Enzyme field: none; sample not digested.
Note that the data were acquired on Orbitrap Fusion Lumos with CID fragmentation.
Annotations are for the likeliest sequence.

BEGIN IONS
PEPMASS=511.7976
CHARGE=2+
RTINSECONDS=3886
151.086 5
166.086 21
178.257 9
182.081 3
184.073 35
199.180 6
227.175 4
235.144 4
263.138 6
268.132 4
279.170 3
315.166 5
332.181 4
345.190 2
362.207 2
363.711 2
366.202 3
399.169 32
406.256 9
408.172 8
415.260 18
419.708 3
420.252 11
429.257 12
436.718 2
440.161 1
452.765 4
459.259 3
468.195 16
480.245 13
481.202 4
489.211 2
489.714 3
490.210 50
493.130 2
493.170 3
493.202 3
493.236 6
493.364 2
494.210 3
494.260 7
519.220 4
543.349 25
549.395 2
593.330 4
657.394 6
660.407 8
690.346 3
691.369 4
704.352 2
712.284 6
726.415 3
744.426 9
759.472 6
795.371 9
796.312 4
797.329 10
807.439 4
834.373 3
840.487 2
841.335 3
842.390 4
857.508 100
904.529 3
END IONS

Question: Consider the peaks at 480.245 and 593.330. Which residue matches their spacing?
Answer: The interval measures 113.085 and matches leucine or isoleucine (L/I), residue mass 113.084.

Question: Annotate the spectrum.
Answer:
166.086,y1+ +F
279.170,y2+ +L
366.202,y3+ +S
480.245,y4+ +N
593.330,y5+ +I
543.349,b5+
657.394,b6+ +N
744.426,b7+ +S
857.508,b8+ +L
429.257,b8++
726.415,b7-H2O+
363.711,b7-H2O++
840.487,b8-NH3+
420.252,b8-H2O++
315.166,INS internal

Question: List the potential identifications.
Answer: KSTLINSLF
ID confidence: 99%
Further peaks fit a co-eluting peptide: YVVPFVAKV/2 at m/z 511.31, with b2+ 263.138, b3+ 362.207, b4+ 459.259, y6+ 660.407, y7+ 759.472, b8+ 904.529